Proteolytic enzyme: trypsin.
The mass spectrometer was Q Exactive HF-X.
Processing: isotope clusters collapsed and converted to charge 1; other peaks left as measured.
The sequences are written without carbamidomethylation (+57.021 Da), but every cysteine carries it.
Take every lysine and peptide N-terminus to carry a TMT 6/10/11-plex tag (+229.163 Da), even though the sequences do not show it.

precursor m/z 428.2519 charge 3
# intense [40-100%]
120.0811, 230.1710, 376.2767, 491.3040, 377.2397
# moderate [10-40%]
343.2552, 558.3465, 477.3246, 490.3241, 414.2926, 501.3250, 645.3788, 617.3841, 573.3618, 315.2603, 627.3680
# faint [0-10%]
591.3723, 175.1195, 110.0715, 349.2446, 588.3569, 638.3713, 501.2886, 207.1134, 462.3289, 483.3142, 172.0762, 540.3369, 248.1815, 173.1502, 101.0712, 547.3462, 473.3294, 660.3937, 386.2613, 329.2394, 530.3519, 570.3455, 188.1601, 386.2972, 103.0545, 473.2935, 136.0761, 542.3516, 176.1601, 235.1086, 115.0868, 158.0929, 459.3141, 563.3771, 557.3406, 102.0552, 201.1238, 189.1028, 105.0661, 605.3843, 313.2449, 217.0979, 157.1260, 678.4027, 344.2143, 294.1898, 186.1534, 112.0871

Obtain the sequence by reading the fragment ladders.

From precursor m/z 428.2519 and charge 3+, the neutral mass comes to 1281.734 Da.

y ladder, read from the C-terminal end, beginning with water plus a proton (19.018):
y1 376.2767: +357.2589 = K(+229.16)
y2 491.3040: +115.0273 = D
y3 638.3713: +147.0673 = F
Last y ion to whole peptide (MH+): 644.37 = an unassigned stretch

For the b series, read from the N-terminus and start from a proton (1.007):
b1 343.2552: +342.2479 = L/I with the terminal +229.16
b2 414.2926: +71.0374 = A
b3 501.3250: +87.0324 = S
b4 558.3465: +57.0215 = G
b5 645.3788: +87.0323 = S
From the end of the b ladder to the whole peptide (MH+, less water): 619.35 = an unassigned stretch

Match: LASGSFDK, calculated mass 1281.733 Da. The ladders do not distinguish L from I.

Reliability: 99%
Explained peaks:
mz,ion
376.2767,y1
491.3040,y2
638.3713,y3
343.2552,b1
414.2926,b2
501.3250,b3
558.3465,b4
645.3788,b5
473.2935,y2-H2O
483.3142,b3-H2O
540.3369,b4-H2O
627.3680,b5-H2O
315.2603,a1
386.2972,a2
473.3294,a3
530.3519,a4
617.3841,a5
207.1134,internal SF-CO
217.0979,internal SF-H2O
235.1086,internal SF
120.0811,immonium F
230.1710,intact tag